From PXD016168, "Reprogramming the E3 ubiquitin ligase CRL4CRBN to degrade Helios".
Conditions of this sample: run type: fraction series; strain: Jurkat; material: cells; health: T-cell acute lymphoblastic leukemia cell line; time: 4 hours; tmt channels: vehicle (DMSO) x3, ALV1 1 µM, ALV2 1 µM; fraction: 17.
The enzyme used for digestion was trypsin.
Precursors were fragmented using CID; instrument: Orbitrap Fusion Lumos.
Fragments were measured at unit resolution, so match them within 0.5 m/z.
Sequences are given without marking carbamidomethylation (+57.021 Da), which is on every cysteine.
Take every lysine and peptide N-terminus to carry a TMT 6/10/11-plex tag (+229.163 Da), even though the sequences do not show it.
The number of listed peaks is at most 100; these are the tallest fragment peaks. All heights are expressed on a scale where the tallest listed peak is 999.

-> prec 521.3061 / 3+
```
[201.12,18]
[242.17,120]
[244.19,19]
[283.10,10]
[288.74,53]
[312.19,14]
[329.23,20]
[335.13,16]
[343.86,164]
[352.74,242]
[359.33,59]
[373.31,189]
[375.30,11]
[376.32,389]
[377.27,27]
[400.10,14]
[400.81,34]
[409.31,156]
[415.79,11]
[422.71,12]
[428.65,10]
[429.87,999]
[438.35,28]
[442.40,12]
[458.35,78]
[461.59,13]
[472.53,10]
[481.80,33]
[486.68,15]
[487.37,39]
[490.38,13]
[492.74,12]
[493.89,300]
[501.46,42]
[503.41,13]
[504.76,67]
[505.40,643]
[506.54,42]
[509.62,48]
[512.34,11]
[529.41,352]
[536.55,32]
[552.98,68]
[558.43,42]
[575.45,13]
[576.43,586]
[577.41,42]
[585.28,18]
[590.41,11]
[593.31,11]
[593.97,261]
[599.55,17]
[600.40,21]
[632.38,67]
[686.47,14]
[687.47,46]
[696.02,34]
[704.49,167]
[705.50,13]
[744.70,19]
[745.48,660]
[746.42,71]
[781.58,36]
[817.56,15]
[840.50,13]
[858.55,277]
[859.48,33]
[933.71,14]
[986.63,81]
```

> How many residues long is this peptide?
Length: 9 residues.

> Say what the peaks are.
m/z 376.32: y1
m/z 505.40: y2
m/z 576.43: y3
m/z 288.74: y3^2
m/z 704.49: y4
m/z 352.74: y4^2
m/z 409.31: y5^2
m/z 632.38: b3
m/z 745.48: b4
m/z 373.31: b4^2
m/z 858.55: b5
m/z 429.87: b5^2
m/z 986.63: b6
m/z 493.89: b6^2
m/z 529.41: b7^2
m/z 593.97: b8^2
m/z 359.33: y1-17
m/z 487.37: y2-18
m/z 558.43: y3-18
m/z 687.47: y4-17
m/z 343.86: y4-18^2
m/z 377.27: y1 iso1
m/z 506.54: y2 iso1
m/z 577.41: y3 iso1
m/z 705.50: y4 iso1
m/z 746.42: b4 iso1
m/z 859.48: b5 iso1

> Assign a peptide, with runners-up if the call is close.
ICEILQAEK
Certainty: 0.99

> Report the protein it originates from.
Centromere protein F (CENPF, P49454), residues 1306 to 1314.

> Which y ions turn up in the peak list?
y1, y2, y3, y4 and y5.

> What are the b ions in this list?
b3, b4, b5, b6, b7 and b8.